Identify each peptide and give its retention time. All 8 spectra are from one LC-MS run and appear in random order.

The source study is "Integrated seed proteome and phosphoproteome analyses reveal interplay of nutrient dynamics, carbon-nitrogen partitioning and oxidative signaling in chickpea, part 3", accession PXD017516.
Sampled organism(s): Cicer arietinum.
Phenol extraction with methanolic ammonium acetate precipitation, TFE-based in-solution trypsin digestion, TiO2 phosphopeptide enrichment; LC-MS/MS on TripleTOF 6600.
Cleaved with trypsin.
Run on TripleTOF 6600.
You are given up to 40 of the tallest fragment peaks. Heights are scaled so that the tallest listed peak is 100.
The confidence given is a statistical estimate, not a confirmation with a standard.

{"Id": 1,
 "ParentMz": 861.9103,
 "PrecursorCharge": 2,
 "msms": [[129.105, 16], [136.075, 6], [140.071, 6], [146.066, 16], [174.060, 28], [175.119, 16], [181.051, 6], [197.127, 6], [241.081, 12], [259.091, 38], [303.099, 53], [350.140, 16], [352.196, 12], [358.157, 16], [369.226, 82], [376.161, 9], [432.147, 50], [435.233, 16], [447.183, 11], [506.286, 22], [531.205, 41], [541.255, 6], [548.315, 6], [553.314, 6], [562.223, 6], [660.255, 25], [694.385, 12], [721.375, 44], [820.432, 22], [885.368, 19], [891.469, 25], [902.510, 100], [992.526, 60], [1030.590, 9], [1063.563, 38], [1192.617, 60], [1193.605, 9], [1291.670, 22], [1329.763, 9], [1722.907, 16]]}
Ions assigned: y1 +R at 175.119, y3 +PP at 369.226, y4 +H at 506.286, y6 +SQ at 721.375, y7 +V at 820.432, y8 +A at 891.469, y9 +T at 992.526, y10 +A at 1063.563, y11 +E at 1192.617, y12 +V at 1291.670, b1 +[+42.0106]-M at 174.060, b2 +E at 303.099, b3 +E at 432.147, b4 +V at 531.205, b5 +E at 660.255, y3-NH3 at 352.196, b8-H2O at 885.368, a1 at 146.066, internal EE-H2O at 241.081, internal EE at 259.091
ID: [+42.0106]-MEEVEATAVSQHPPR
Confidence: 99%
RT (min): 28.3

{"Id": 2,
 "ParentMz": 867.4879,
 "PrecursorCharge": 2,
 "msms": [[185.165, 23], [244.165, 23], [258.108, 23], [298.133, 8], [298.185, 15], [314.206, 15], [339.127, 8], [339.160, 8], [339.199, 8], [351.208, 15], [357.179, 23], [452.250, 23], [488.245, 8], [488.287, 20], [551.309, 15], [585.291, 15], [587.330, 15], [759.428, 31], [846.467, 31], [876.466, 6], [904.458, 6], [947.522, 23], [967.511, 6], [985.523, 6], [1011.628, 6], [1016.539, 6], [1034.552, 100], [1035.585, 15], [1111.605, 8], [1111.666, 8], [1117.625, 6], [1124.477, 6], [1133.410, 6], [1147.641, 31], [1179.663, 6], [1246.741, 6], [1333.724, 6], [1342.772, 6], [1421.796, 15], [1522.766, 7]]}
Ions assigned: y2 +PK at 244.165, y7 at 759.428, y8 +S at 846.467, y9 +T at 947.522, y10 +S at 1034.552, y11 +I at 1147.641, y13 +SV at 1333.724, b3 +LVT at 314.206, b6 +SSV at 587.330, y10-H2O at 1016.539, a2 at 185.165
ID: LVTSSVISTSPLTGFPK
Confidence: 99%
RT (min): 32.5

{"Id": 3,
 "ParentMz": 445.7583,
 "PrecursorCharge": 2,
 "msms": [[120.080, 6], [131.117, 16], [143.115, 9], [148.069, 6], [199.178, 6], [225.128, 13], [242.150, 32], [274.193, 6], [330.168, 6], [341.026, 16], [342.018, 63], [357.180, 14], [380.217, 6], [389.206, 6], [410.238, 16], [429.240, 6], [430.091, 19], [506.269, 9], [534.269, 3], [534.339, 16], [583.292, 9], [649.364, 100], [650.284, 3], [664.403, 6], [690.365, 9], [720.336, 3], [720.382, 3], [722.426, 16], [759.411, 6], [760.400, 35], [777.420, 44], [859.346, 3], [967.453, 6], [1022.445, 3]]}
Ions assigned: y2 +VR at 274.193, y4 +FL at 534.339, y5 +D at 649.364, y6 +Q at 777.420, b2 +IQ at 242.150, b3 +D at 357.180, y6-H2O at 759.411, y6-NH3 at 760.400, y6-H2O²⁺ at 380.217, b2-NH3 at 225.128, imm F at 120.080
ID: IQDFLVR
Confidence: 95%
RT (min): 26.9

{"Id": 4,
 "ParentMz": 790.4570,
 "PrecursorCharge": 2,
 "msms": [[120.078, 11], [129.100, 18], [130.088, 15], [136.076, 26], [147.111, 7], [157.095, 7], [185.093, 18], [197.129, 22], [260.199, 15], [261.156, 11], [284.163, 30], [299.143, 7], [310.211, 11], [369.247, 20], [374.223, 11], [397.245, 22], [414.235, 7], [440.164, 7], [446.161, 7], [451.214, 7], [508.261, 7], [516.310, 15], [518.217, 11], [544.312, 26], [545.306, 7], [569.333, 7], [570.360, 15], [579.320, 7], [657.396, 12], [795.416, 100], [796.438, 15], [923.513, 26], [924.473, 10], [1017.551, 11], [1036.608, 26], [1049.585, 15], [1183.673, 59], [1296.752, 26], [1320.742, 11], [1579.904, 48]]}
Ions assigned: y1 +K at 147.111, y2 +L at 260.199, y7 at 795.416, y8 +K at 923.513, y9 +L at 1036.608, y10 +F at 1183.673, y11 +L at 1296.752, b2 +SP at 185.093, b3 +V at 284.163, b4 +L at 397.245, b5 +F at 544.312, b6 +L at 657.396, b12 at 1320.742, y1-NH3 at 130.088, y5-H2O at 579.320, a2 at 157.095, a4 at 369.247, precursor at 1579.904, internal PV at 197.129, internal PVL at 310.211, internal KPTS at 414.235, imm F at 120.078, imm Y at 136.076
ID: SPVLFLKPTSSYLK
Confidence: 99%
RT (min): 29.8

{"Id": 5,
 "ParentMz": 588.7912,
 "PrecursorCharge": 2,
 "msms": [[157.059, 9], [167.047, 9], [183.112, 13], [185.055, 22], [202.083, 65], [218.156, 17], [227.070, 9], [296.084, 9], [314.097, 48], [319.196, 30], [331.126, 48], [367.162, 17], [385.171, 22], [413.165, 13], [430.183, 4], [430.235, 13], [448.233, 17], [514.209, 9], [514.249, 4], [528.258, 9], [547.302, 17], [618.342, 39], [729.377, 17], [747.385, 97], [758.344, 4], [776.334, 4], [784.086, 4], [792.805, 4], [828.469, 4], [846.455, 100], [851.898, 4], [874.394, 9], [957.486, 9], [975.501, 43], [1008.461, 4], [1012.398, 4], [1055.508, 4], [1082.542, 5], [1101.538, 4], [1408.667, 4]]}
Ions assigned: y3 +TAK at 319.196, y4 +E at 448.233, y5 +V at 547.302, y6 +A at 618.342, y7 +E at 747.385, y8 +V at 846.455, y9 +E at 975.501, b2 +SN at 202.083, b3 +E at 331.126, y4-H2O at 430.235, y7-H2O at 729.377, y9-H2O at 957.486, b2-NH3 at 185.055, b3-NH3 at 314.097, b4-NH3 at 413.165
ID: SNEVEAVETAK
Confidence: 99%
RT (min): 18.9

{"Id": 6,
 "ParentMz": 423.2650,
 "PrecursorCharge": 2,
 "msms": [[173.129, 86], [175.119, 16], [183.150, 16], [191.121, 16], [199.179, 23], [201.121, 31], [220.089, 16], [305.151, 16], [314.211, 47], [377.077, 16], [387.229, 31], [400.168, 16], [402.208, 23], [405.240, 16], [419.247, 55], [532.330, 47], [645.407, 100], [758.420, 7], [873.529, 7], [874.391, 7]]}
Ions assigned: y1 +R at 175.119, y3 +PF at 419.247, y4 +I at 532.330, y5 +L at 645.407, b2 +SL at 201.121, b3 +L at 314.211, y3-NH3 at 402.208, a2 at 173.129
ID: SLLIPFR
Confidence: 90%
RT (min): 32.6

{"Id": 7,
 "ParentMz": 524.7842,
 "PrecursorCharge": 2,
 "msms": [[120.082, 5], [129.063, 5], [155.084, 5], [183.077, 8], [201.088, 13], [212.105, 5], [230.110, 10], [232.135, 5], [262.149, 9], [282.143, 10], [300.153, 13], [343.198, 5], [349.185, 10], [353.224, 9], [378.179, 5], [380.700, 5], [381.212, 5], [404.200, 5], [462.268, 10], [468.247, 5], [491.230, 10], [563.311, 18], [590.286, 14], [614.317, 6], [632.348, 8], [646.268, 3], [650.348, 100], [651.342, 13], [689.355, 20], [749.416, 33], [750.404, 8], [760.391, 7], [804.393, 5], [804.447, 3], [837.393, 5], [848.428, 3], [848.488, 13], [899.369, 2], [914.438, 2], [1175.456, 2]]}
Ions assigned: y2 +SR at 262.149, y3 +S at 349.185, y4 +I at 462.268, y5 +T at 563.311, y6 +S at 650.348, y7 +V at 749.416, y8 +V at 848.488, b2 +EA at 201.088, b3 +V at 300.153, y6-H2O at 632.348, b2-H2O at 183.077, b3-H2O at 282.143, b4-H2O at 381.212, b5-H2O at 468.247
ID: EAVVSTISSR
Confidence: 99%
RT (min): 19.8

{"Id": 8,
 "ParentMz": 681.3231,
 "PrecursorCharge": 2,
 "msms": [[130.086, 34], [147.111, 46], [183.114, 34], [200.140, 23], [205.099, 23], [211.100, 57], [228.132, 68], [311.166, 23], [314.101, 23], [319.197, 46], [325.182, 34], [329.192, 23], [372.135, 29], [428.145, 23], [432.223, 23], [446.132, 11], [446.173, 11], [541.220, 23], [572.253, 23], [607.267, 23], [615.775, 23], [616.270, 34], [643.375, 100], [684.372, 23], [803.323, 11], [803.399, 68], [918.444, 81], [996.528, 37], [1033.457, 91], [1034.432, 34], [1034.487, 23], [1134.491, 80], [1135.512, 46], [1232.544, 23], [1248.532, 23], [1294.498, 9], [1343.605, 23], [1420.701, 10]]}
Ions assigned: y1 +K at 147.111, y3 +AT at 319.197, y6 +PNI at 643.375, y7 +C[+57.0215] at 803.399, y8 +D at 918.444, y9 +D at 1033.457, y10 +T at 1134.491, y11 +N at 1248.532, b2 +LN at 228.132, y1-NH3 at 130.086, y11-H2O²⁺ at 615.775, y11-NH3²⁺ at 616.270, b3-H2O at 311.166, b5-H2O at 541.220, a2 at 200.140, internal PNI at 325.182
ID: LNTDDC[+57.0215]PNIATK
Confidence: 99%
RT (min): 19.6